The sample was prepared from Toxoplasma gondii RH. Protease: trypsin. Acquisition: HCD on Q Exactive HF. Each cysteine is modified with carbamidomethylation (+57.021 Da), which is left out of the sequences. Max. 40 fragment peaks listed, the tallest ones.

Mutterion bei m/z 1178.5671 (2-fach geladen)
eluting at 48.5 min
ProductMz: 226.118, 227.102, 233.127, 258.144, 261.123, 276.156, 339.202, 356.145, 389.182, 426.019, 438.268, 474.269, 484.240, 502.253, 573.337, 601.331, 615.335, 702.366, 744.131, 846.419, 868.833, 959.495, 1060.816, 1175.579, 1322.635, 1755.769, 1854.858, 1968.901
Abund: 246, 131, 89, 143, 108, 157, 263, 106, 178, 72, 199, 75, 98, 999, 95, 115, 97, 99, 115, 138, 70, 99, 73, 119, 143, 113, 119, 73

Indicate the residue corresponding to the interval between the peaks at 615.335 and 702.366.
The step is 87.031; serine (S) has residue mass 87.032 and matches it.

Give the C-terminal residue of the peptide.
Lysine [K].

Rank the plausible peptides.
1. YPQLVCSWFSEIGSSLPEEK (confidence 0.99)

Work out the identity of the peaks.
226.118 = PQ internal, 227.102 = PE internal, 233.127 = a2+, 258.144 = y2-H2O+, 261.123 = b2+, 276.156 = y2+, 339.202 = PQL internal, 356.145 = PEE internal, 389.182 = b3+, 438.268 = PQLV internal, 484.240 = y4-H2O+, 502.253 = y4+, 573.337 = a5+, 601.331 = b5+, 615.335 = y5+, 702.366 = y6+, 846.419 = y8+, 959.495 = y9+, 1175.579 = y11+, 1322.635 = y12+, 1755.769 = y15+, 1854.858 = b16+

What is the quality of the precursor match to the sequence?
That is an error of +4.4 ppm, since the calculated m/z is 1178.5619.

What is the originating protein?
Alpha-galactosidase (TGRH88_003420, A0A7J6KDS8), residues 254 to 273.

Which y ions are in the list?
y2, y4, y5, y6, y8, y9, y11, y12 and y15.